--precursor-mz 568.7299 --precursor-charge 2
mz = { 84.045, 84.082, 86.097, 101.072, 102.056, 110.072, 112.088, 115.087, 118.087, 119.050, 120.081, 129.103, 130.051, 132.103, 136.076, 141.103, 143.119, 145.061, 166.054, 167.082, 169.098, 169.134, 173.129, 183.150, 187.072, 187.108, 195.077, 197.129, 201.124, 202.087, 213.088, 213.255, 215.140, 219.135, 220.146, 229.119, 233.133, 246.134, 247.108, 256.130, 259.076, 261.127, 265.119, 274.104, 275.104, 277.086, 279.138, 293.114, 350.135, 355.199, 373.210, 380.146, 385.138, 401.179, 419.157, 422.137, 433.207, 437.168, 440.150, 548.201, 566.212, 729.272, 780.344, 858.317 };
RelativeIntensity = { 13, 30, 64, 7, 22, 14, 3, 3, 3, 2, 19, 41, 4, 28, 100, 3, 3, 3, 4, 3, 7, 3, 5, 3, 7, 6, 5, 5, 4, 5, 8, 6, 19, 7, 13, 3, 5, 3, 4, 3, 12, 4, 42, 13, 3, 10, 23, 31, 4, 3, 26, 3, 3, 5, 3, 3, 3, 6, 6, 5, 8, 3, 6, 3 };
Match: YESGEYEM(ox)L (near certain, 99%)
PTMs: oxidation on M8; Calculated monoisotopic mass: 1135.4380 Da; Explained intensity: 62%; Residues whose order the peaks leave open: Y1-E2
Labelled peaks:
132.103 y1
279.138 y2
293.114 b2
380.146 b3
437.168 b4
566.212 b5
729.272 b6
858.317 b7
215.140 y2-CH4SO
261.127 y2-H2O
780.344 y7-CH4SO
275.104 b2-H2O
419.157 b4-H2O
548.201 b5-H2O
265.119 a2
145.061 int. SG
187.072 int. GE
259.076 int. EM(ox)-H2O
274.104 int. ESG
277.086 int. EM(ox)
350.135 int. GEY
422.137 int. YEM(ox)-H2O
440.150 int. YEM(ox)
84.045 immonium E-H2O
86.097 immonium L/I
102.056 immonium E
136.076 immonium Y

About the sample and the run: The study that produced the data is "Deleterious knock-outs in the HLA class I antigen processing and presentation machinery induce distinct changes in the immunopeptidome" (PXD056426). Species: Homo sapiens. Prep note: protease digestion skipped. For these measurements the instrument was Q Exactive HF and fragmentation was done by HCD.